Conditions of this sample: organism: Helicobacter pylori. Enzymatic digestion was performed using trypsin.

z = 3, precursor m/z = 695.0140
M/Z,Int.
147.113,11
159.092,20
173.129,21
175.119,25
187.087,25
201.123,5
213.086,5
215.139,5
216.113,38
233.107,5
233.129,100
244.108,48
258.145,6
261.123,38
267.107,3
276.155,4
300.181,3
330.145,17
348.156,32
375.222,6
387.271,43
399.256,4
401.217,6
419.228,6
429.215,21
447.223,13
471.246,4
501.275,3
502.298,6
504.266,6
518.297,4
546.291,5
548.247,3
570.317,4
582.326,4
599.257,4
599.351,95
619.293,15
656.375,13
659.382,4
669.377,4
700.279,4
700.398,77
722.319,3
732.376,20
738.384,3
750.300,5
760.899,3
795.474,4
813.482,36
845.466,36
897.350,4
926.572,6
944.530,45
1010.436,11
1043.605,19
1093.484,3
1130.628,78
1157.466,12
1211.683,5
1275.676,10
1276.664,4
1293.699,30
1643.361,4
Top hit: GWQGIEHSDM(+15.99)ILTPDLVR
Est. probability: 99%
Mods: oxidation on M10
Formula: C91H143N25O29S
Mass error: -0.1 ppm
Intensity explained: 39%
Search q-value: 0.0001
Taxon: Helicobacter pylori
Precursor neutral mass: 2082.020 Da
Fragment ions: 175.12 y1 | 387.27 y3 | 502.30 y4 | 599.35 y5 | 300.18 y5^2 | 700.40 y6 | 813.48 y7 | 926.57 y8 | 244.11 b2 | 1010.44 b9 | 1157.47 b10 | 582.33 y5-NH3 | 795.47 y7-H2O | 216.11 a2 | 159.09 Imm-W